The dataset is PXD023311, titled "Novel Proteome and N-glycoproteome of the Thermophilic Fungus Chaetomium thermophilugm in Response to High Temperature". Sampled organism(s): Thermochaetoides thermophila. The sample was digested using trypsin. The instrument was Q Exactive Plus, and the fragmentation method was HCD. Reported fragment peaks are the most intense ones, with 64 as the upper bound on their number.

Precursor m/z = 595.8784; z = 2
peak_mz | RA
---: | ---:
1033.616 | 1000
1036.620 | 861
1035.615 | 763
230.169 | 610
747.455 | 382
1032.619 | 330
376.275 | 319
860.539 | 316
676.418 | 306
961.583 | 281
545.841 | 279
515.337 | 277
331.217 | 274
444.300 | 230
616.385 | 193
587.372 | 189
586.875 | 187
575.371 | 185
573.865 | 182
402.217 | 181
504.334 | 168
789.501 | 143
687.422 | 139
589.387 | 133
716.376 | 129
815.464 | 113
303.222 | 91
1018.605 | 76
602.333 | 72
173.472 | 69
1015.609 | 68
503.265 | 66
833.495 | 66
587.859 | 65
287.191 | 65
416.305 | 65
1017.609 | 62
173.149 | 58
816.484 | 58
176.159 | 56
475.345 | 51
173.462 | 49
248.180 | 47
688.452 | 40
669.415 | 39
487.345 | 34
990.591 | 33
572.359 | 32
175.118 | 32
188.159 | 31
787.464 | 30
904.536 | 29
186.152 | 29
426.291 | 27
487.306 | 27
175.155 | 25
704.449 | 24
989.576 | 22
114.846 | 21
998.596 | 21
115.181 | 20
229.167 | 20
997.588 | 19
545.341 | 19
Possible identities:
1. [TMT6plex]-TLATAQK[TMT6plex] (prob. 99%)
Calculated mass: 1189.7436 Da
Explained intensity: 41%
Protein match: Saccharopine dehydrogenase [NADP(+), L-glutamate-forming] (CTHT_0065790, G0SGC1)
Taxon: Chaetomium thermophilum
Stretches of unproven order: none
Identified fragments: 230.17 (tag ion), 303.22 (a1), 331.22 (b1), 376.28 (y1), 416.31 (a2), 426.29 (b2-H2O), 444.30 (b2), 487.31 (y2-NH3), 487.35 (a3), 504.33 (y2), 515.34 (b3), 575.37 (y3), 586.88 (precursor-H2O++), 587.37 (precursor-H2O++ M+1), 616.39 (b4), 669.42 (b5-H2O), 676.42 (y4), 687.42 (b5), 747.46 (y5), 860.54 (y6)